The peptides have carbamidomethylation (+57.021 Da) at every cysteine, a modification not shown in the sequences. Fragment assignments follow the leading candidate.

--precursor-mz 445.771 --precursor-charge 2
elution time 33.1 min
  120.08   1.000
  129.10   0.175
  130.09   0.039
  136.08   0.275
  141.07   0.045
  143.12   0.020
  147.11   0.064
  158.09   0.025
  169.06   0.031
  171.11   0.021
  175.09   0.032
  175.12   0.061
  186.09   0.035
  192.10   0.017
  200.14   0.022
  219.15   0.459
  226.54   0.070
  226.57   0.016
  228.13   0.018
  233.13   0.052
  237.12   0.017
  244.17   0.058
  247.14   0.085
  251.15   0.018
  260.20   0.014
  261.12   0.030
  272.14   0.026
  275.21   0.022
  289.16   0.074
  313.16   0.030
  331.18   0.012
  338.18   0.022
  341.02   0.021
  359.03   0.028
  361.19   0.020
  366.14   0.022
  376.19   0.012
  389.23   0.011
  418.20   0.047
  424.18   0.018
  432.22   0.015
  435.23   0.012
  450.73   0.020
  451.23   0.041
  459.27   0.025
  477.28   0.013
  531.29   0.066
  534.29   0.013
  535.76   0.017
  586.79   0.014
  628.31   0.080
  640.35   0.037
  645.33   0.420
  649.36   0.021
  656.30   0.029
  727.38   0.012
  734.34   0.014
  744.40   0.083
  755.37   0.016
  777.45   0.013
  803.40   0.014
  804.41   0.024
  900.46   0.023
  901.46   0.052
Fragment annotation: immonium Y (136.08), y1-H2O (129.10), y1 (147.11), y2 (244.17), y1-NH3 (130.09), y5 (649.36), b4 (534.29), y6 (777.45), y6^2+ (389.23)
Putative peptide: IKEYLPK (confidence 60%); LKLYEPK (confidence 5%)
Another sequence also explains some of the peaks.
Neutral mass: 889.527 Da

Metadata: Organism: Fervidobacterium pennivorans DSM 9078. Sample conditions: strain: DSM 9078; genome: CP003260. Cleavage enzyme: trypsin. The mass spectrometer was Orbitrap Exploris 480.